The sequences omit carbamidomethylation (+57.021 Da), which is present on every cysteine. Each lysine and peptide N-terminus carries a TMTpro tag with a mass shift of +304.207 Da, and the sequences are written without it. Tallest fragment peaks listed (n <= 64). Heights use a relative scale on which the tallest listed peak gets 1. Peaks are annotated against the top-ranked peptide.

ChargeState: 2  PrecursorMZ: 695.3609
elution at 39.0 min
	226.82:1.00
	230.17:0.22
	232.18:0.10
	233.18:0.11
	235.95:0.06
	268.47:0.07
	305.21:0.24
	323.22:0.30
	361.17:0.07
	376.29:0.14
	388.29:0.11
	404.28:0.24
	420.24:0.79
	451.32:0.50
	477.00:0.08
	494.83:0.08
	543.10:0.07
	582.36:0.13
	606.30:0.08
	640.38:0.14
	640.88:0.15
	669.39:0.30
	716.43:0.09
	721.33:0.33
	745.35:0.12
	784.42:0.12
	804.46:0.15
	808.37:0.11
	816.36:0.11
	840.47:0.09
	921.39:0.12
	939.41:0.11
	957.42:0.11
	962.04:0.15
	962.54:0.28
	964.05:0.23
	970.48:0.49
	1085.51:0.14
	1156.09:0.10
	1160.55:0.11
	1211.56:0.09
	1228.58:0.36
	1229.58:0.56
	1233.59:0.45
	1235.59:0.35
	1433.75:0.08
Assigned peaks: 451.32 is y1 +K | 582.36 is y2 +M | 669.39 is y3 +S | 784.42 is y4 +D | 970.48 is y6 +GE | 420.24 is b1 +N[Deamidated] | 606.30 is b3 +GE | 721.33 is b4 +D | 808.37 is b5 +S | 939.41 is b6 +M | 921.39 is b6-H2O | 305.21 is whole tag
Leading candidate: N[Deamidated]GEDSMK
ID confidence: 99%
Chemical formula: C45[13C]14H98N10[15N]4O21S
Intensity explained: 34%
From protein: diguanylate cyclase (pleD, Q6MQU2)
Measured neutral mass: 1388.707 Da

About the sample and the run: Cleaved with trypsin. The instrument in this experiment was Orbitrap Fusion Lumos.